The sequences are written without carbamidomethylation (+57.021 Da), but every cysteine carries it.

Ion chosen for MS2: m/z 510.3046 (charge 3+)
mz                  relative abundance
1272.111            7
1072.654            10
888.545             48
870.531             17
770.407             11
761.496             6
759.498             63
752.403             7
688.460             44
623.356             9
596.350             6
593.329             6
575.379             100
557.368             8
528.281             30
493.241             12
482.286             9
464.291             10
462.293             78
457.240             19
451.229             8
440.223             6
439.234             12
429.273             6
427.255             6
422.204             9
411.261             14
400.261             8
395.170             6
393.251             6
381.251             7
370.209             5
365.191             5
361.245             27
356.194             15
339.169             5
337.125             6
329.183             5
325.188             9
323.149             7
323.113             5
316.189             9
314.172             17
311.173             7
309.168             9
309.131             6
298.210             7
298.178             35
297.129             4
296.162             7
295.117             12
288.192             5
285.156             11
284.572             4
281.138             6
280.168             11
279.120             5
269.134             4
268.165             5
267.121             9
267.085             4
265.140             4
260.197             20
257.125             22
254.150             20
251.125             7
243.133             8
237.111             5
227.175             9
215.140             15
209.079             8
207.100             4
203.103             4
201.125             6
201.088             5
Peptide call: ATVGQALEAIITTIK
Estimated confidence: very high
PTMs: none | Chemical formula: C68H121N17O22 | Theoretical neutral mass: 1527.8872 Da | Error: +3.1 ppm | Intensity explained: 73% | Order not shown by the fragments: A1-G4, I14-K15
Fragment annotation: 260.197 y2+ | 361.245 y3+ | 462.293 y4+ | 575.379 y5+ | 288.192 y5++ | 688.460 y6+ | 759.498 y7+ | 888.545 y8+ | 1072.654 y10+ | 329.183 b4+ | 457.240 b5+ | 528.281 b6+ | 770.407 b8+ | 557.368 y5-H2O+ | 870.531 y8-H2O+ | 254.150 b3-H2O+ | 311.173 b4-H2O+ | 439.234 b5-H2O+ | 623.356 b7-H2O+ | 752.403 b8-H2O+ | 201.088 internal-EA | 201.125 internal-TV | 203.103 internal-TT | 215.140 internal-IT | 227.175 internal-II | 243.133 internal-LE | 257.125 internal-GQA | 285.156 internal-VGQ | 296.162 internal-ALE-H2O | 298.178 internal-ITT-H2O | 314.172 internal-ALE | 316.189 internal-ITT | 356.194 internal-VGQA | 370.209 internal-GQAL | 427.255 internal-LEAI | 429.273 internal-IITT

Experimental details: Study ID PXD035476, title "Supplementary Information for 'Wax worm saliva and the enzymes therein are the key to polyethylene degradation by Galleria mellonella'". The origin of the sample is Galleria mellonella. Recorded for this sample: material: saliva; time: larva; medium: beeswax. The sample was digested using trypsin. For these measurements the instrument was Q Exactive HF.